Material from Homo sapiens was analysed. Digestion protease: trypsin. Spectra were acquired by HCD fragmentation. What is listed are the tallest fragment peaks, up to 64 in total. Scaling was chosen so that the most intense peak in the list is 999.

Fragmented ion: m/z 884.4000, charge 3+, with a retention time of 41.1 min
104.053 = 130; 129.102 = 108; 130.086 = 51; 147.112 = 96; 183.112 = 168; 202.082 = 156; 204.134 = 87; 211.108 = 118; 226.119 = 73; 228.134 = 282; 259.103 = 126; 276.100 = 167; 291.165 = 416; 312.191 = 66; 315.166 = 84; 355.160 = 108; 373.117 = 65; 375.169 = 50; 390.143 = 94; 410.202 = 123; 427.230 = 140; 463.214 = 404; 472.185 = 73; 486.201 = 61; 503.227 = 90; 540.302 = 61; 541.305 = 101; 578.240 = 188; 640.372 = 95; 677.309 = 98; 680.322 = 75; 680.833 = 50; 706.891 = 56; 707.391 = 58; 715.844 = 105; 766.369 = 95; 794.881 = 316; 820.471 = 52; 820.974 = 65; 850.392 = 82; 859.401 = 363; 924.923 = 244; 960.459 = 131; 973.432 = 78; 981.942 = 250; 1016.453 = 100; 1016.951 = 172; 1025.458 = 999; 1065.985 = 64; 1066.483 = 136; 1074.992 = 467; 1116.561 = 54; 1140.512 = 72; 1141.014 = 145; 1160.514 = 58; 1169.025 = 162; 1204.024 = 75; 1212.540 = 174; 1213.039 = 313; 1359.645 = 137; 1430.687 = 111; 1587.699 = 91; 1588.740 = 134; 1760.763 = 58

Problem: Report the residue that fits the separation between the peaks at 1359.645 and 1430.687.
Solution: They sit 71.042 apart, and that matches alanine (A) (residue mass 71.037).

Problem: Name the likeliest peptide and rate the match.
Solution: LNSGMVSNMEGTAGGERPSVVN(+0.98)GDSGK
Certainty: 99%

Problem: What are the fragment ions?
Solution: {"104.053": "imm. M", "129.102": "y1-H2O", "130.086": "y1-NH3", "147.112": "y1", "202.082": "int. NS", "204.134": "y2", "211.108": "b2-NH3", "228.134": "b2", "259.103": "int. NSG", "276.100": "int. SGM", "291.165": "y3", "315.166": "b3", "355.160": "b4-NH3", "375.169": "int. SGMV", "390.143": "int. NSGM", "463.214": "y5", "486.201": "b5-NH3", "503.227": "b5", "578.240": "y6", "677.309": "y7", "680.322": "y14 2+", "715.844": "y15 2+", "766.369": "y16 2+", "794.881": "y17 2+", "850.392": "y18-H2O 2+", "859.401": "y18 2+", "924.923": "y19 2+", "960.459": "y10", "973.432": "y20-NH3 2+", "981.942": "y20 2+", "1016.453": "y21-H2O 2+", "1016.951": "y21-NH3 2+", "1025.458": "y21 2+", "1065.985": "y22-H2O 2+", "1066.483": "y22-NH3 2+", "1074.992": "y22 2+", "1116.561": "y11", "1140.512": "y23 2+", "1141.014": "y23 2+ isotope", "1160.514": "y24-NH3 2+", "1169.025": "y24 2+", "1204.024": "y25-NH3 2+", "1212.540": "y25 2+", "1213.039": "y25 2+ isotope", "1359.645": "y14", "1430.687": "y15", "1588.740": "y17"}

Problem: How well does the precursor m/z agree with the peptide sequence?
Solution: Error -6.8 ppm vs. calculated m/z 884.4060.

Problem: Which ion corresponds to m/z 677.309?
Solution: m/z 677.309 is assigned as y7, that is, the last 7 residues (VNGDSGK), charge 1+.

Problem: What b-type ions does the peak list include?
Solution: b2, b3 and b5.

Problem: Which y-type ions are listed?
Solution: y1, y2, y3, y5, y6, y7, y10, y11, y14, y15, y16, y17, y18, y19, y20, y21, y22, y23, y24 and y25.